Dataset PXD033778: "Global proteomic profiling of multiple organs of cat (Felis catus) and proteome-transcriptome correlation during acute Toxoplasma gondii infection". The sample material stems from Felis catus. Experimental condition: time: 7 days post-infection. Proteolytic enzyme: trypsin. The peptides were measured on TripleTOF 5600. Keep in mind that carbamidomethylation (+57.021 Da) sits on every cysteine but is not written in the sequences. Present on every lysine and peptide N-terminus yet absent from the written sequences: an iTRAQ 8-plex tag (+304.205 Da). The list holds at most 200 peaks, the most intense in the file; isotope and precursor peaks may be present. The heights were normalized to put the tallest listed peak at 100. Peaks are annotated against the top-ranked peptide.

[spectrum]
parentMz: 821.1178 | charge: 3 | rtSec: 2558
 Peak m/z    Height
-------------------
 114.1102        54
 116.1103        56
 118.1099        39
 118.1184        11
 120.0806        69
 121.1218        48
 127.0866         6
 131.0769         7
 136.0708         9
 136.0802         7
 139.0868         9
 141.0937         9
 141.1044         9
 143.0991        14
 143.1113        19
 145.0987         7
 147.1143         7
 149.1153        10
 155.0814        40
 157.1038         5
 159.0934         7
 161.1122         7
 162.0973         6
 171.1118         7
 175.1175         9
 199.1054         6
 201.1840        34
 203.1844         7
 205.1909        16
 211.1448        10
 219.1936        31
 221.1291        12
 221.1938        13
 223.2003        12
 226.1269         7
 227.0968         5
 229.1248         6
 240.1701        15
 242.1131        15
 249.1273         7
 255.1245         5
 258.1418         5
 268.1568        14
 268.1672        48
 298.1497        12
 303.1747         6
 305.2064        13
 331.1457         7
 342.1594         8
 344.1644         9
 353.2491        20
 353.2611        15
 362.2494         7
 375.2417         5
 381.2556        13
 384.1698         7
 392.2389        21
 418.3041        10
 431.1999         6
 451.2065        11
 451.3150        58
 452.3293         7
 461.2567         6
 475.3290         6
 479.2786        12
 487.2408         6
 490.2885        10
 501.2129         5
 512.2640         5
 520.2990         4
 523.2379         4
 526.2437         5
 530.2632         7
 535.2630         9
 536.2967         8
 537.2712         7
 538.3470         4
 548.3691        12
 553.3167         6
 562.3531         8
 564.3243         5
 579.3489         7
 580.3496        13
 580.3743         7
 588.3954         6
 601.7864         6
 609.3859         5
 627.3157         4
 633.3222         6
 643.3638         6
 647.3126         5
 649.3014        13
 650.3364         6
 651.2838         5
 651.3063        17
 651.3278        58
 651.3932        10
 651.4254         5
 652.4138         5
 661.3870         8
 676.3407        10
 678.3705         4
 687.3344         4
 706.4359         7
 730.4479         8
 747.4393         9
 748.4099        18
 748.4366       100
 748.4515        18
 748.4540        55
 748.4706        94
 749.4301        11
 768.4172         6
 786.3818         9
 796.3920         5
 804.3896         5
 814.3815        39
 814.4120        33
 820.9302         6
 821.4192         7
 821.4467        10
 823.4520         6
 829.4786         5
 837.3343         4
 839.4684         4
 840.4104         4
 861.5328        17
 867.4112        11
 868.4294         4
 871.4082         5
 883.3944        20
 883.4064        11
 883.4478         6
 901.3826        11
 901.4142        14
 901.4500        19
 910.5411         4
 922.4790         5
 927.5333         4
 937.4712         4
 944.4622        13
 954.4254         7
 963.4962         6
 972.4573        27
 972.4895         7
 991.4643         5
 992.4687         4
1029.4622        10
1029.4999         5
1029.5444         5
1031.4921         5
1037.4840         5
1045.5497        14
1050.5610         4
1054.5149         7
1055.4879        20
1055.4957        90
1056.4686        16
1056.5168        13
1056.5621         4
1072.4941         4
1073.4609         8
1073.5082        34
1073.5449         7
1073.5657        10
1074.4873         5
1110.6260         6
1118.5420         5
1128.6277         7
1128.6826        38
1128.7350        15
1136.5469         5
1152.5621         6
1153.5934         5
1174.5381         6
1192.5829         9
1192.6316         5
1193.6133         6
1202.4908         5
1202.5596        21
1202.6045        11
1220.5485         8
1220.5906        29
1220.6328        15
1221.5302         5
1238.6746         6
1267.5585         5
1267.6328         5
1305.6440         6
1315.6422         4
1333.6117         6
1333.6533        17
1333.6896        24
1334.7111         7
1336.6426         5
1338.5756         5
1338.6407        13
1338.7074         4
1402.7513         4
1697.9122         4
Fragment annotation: 114.1102 reporter ion, 116.1103 reporter ion, 118.1099 reporter ion, 118.1184 reporter ion, 121.1218 reporter ion, 268.1672 int(LPG), 392.2389 b1, 451.3150 y1, 461.2567 b2-H2O, 479.2786 b2, 536.2967 b3, 562.3531 y2-H2O, 580.3496 y2, 633.3222 b4-H2O, 651.3278 b4, 651.3932 y3, 730.4479 y4-H2O, 748.4515 y4, 814.3815 b5, 861.5328 y5, 883.4064 b6-H2O, 901.4142 b6, 944.4622 a7, 954.4254 b7-H2O, 972.4573 b7, 1055.4957 b8-H2O, 1073.5082 b8, 1128.6826 y8, 1192.5829 a9, 1202.5596 b9-H2O, 1220.5906 b9, 1315.6422 b10-H2O, 1333.6533 b10
Top hit: SSGDYSATFLPGLIPAEK, probability 99%
Formula: C98[13C]14H177N25[15N]2O34; Mass error: -1.9 ppm; Explained intensity: 33%; Taxon: Felis catus; Order taken from the database: P11-L13